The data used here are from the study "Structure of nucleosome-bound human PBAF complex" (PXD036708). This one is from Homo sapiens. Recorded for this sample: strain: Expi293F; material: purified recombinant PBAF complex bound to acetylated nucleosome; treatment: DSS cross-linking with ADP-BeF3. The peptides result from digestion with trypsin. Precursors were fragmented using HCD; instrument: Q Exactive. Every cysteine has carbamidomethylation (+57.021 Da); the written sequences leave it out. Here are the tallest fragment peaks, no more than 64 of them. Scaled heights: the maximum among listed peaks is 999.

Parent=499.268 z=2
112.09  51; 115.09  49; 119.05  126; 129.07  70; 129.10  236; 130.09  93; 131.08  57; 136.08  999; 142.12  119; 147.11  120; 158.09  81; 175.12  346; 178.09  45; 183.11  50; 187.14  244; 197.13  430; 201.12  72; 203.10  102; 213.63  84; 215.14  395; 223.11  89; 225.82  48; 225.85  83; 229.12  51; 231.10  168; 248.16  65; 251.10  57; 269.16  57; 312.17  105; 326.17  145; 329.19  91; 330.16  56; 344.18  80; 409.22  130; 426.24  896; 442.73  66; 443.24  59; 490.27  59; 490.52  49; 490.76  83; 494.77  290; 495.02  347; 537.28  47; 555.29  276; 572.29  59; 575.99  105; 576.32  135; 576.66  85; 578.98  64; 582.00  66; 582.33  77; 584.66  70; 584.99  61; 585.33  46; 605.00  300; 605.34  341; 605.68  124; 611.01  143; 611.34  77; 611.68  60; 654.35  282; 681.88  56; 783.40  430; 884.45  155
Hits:
1) ITEVEPPGR	0.99
Chemical formula: C43H72N12O15 | Share of listed intensity explained: 49% | Backbone bonds with an ion: 7 of 8 | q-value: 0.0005 | Organism: Homo sapiens
What each peak is:
imm R-NH3 112.09
y1-NH3 158.09
y1 175.12
a2 187.14
b2-H2O 197.13
internal EV-CO 201.12
internal TE-CO 203.10
y4²⁺ 213.63
b2 215.14
internal EV 229.12
internal TE 231.10
y3-NH3 312.17
b3-H2O 326.17
y3 329.19
internal TEV 330.16
b3 344.18
y4-NH3 409.22
y4 426.24
y8²⁺ 442.73
precursor-H2O²⁺ 490.27
y5-H2O 537.28
y5 555.29
b5 572.29
y6 654.35
y7 783.40
y8 884.45